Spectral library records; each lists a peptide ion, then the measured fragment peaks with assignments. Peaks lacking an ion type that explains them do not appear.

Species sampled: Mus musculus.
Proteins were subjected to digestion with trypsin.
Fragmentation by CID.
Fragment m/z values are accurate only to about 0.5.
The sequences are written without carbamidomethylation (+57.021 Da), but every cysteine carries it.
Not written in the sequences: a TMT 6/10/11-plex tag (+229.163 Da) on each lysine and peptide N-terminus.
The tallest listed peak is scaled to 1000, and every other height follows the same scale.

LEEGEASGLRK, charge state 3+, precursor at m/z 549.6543
343.20,72 = b1
376.18,393 = y1
377.35,73 = y1 13C
395.08,40 = y5^2+
430.80,1000 = y6^2+
472.07,107 = b2
495.10,47 = y7^2+
514.26,339 = y2-18
523.66,498 = y8^2+
543.60,881 = p-18^3+
588.25,204 = y9^2+
635.93,502 = b10^2+
645.20,454 = y3
652.67,124 = y10^2+
658.24,40 = b4
787.19,450 = b5
858.21,43 = b6
Est. probability: 0.99

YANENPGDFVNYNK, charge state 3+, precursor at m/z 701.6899
376.15,136 = y1
473.22,40 = y2-17
490.18,343 = y2
491.13,41 = y2 13C
507.13,31 = y6^2+
545.72,204 = b8^2+
550.20,108 = a3
619.31,619 = b9^2+
641.76,195 = y9^2+
653.14,195 = y3
654.11,36 = y3 13C
668.73,1000 = b10^2+
695.64,278 = p-18^3+
725.99,115 = b11^2+
749.26,105 = y4-18
750.18,140 = y4-17
767.26,422 = y4
768.16,70 = y4 13C
807.37,725 = b12^2+
821.19,239 = b5
822.14,60 = b5 13C
866.29,66 = y5
1336.50,47 = b10
Est. probability: 0.99

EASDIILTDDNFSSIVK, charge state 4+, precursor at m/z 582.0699
238.25,55 = y2^2+
376.21,626 = y1
377.22,117 = y1 13C
475.23,1000 = y2
476.27,197 = y2 13C
527.87,102 = b8-18^2+
536.97,734 = b8^2+
627.42,395 = y9^2+
677.64,652 = y10^2+
734.52,562 = y11^2+
745.19,207 = b5
746.37,94 = b5 13C
791.01,45 = y12^2+
816.82,46 = b13-18^2+
858.23,213 = b6
859.23,52 = b6 13C
860.46,341 = b14-18^2+
869.45,72 = b14^2+
925.91,44 = b15^2+
Est. probability: 0.99

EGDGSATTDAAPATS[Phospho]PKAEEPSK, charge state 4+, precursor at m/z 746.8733
560.27,75 = y3
561.38,30 = y3 13C
567.87,277 = b10^2+
588.20,31 = b4
594.16,565 = y12^3+ or b11-18^2+
603.43,436 = b11^2+
617.82,61 = y13^3+
672.55,85 = y8^2+
756.11,30 = y9^2+
806.64,32 = y10^2+
881.59,34 = y12-18^2+
890.68,1000 = y12^2+
926.27,64 = y13^2+
961.63,22 = y14^2+
1205.38,103 = b11
Est. probability: 0.95

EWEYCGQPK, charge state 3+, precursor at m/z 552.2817
237.20,227 = y2^2+
376.27,108 = y1
409.62,23 = y5^2+
473.19,1000 = y2
474.20,134 = y2 13C
499.17,263 = b5^2+
527.72,58 = b6^2+
591.53,548 = b7^2+
997.42,80 = b5
1182.51,76 = b7
Est. probability: 0.98

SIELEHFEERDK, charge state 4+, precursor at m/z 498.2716
324.25,122 = y3^2+
376.24,83 = y1
388.75,841 = y4^2+
397.23,973 = y7^3+
430.14,78 = b2
453.23,399 = y5^2+
469.64,298 = b6^2+
473.11,84 = y2-18
477.89,630 = y9^3+
490.95,104 = y2
493.70,528 = p-18^4+
526.75,1000 = y6^2+
539.02,98 = b11^3+
543.27,83 = b7^2+
559.13,429 = b3
560.21,106 = b3 13C
595.29,808 = y7^2+
607.73,643 = b8^2+
659.87,340 = y8^2+
672.18,279 = b4 or b9^2+
716.23,116 = y9^2+
801.22,330 = b5
802.09,101 = b5 13C
Est. probability: 0.99